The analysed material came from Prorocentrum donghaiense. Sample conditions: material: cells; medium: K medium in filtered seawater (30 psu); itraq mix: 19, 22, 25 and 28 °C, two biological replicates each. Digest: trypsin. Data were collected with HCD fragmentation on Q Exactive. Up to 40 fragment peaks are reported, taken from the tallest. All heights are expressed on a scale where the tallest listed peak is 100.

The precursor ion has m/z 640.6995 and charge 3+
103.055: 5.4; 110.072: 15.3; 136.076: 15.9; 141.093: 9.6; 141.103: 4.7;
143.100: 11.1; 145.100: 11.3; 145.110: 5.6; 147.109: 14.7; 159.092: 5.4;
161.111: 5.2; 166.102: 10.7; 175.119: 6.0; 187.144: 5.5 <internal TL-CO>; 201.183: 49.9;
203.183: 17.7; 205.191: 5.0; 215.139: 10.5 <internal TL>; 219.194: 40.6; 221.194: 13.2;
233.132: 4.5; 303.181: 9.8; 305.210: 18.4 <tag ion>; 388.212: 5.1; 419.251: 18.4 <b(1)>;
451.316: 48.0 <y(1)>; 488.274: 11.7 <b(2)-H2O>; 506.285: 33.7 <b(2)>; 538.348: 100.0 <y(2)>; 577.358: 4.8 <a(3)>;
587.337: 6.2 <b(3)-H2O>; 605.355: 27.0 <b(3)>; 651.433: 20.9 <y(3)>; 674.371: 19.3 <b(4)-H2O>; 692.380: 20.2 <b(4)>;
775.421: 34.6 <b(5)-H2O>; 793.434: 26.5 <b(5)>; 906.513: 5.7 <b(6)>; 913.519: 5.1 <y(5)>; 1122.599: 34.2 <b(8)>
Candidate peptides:
1. [iTRAQ8plex]-NSVSTLTDFISK[iTRAQ8plex]	99%
Molecular formula: C71[13C]14H142N20[15N]2O27
Monoisotopic mass: 1919.0825 Da
Precursor error: -3.0 ppm
Backbone bonds with an ion: 11 of 11
Measured neutral mass: 1919.077 Da